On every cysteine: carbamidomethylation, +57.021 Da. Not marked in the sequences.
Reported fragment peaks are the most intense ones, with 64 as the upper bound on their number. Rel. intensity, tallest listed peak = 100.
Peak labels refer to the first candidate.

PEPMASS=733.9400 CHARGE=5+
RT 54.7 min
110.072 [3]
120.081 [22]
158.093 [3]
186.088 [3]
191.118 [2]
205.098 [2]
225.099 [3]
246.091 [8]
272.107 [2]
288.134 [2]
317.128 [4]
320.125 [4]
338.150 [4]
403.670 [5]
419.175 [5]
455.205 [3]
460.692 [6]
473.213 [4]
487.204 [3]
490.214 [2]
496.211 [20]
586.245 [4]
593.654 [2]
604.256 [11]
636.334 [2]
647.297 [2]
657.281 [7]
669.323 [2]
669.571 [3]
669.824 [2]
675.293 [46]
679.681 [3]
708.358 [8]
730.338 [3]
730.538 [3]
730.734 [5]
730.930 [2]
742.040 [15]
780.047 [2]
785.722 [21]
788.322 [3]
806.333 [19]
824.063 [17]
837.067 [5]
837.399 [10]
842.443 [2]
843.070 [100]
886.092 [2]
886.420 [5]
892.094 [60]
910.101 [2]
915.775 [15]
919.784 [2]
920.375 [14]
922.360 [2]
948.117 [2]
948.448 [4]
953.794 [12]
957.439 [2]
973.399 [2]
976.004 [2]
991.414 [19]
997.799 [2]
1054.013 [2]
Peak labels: immonium H at 110.072; immonium F at 120.081; y1-NH3 at 158.093; int NA at 186.088; int FG at 205.098; b2 at 225.099; int MN at 246.091; int AMN at 317.128; int FGD at 320.125; b6^2 at 338.150; b7^2 at 403.670; b4-H2O at 455.205; b8^2 at 460.692; b4 at 473.213; b9-H2O^2 at 487.204; b9^2 at 496.211; b5-H2O at 586.245; b5 at 604.256; y15^3 at 636.334; a6 at 647.297; b6-H2O at 657.281; b6 at 675.293; y17^3 at 708.358; precursor-NH3^5 at 730.338; precursor-NH3^5+i at 730.538; precursor-NH3^5+2i at 730.734; precursor-NH3^5+3i at 730.930; y18^3 at 742.040; y19^3 at 785.722; b7-H2O at 788.322; b7 at 806.333; y20^3 at 824.063; y21^3 at 843.070; y22^3 at 892.094; y23^3 at 915.775; b8 at 920.375; y24^3 at 953.794; b9-H2O at 973.399; b9 at 991.414
Best match: HSFTMAMNAFGDMTSEEFRQVMNGFQNRKPR at M+1
Est. probability: 0.85
Other possibilities: anything else, probability 0.15
Chemical formula: C156H238N48O47S4; Matched intensity: 87%; From protein: Procathepsin L (CTSL, P07711); Protein positions: 71-101; Taxon: Homo sapiens; Order taken from the database: H1-S2, F3-T4, S15-E16, E17-R31

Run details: Sample origin: Homo sapiens. Digestion enzyme: trypsin. The data were collected using HCD fragmentation.